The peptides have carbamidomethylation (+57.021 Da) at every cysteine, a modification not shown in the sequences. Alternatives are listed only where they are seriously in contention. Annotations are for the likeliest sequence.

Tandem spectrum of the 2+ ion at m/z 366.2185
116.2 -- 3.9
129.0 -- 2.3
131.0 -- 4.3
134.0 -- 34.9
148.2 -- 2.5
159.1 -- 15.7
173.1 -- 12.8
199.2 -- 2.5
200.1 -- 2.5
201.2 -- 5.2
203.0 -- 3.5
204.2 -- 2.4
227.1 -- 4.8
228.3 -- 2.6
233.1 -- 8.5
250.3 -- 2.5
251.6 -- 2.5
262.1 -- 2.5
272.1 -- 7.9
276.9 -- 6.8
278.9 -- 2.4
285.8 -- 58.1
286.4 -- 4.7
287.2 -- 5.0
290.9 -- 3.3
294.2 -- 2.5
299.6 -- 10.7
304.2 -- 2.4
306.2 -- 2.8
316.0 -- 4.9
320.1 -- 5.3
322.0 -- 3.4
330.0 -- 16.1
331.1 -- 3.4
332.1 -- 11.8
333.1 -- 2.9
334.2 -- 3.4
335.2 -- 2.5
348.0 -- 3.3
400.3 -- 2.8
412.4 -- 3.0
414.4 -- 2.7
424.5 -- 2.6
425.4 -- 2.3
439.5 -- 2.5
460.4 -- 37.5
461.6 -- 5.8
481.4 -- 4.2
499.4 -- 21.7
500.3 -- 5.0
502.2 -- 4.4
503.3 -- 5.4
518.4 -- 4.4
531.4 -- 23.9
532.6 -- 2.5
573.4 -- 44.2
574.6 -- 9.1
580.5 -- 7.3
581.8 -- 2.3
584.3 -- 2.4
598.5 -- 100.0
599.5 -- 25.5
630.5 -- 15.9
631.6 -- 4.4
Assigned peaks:
134.0  y1
233.1  y2
332.1  y3
460.4  y4
573.4  y5
159.1  b2
272.1  b3
400.3  b4
499.4  b5
598.5  b6
481.4  b5-18
580.5  b6-18
461.6  y4 iso1
500.3  b5 iso1
574.6  y5 iso1
599.5  b6 iso1
Hits:
  GTIKVVD [65%]
  TGIKVVD [20%]
Different peptides fit this precursor.
Measured neutral mass: 730.422 Da

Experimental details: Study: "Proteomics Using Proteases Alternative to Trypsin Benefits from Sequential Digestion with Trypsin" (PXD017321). The sample under study is from Schizosaccharomyces pombe OY26. The sample: strain: oy26; material: whole cell lysate; extract: in-gel digest with GluC. The enzyme used for digestion was Glu-C. The fragmentation method was CID, and the measurements were made on LTQ Orbitrap Elite. Fragments were measured at unit resolution, so match them within 0.5 m/z.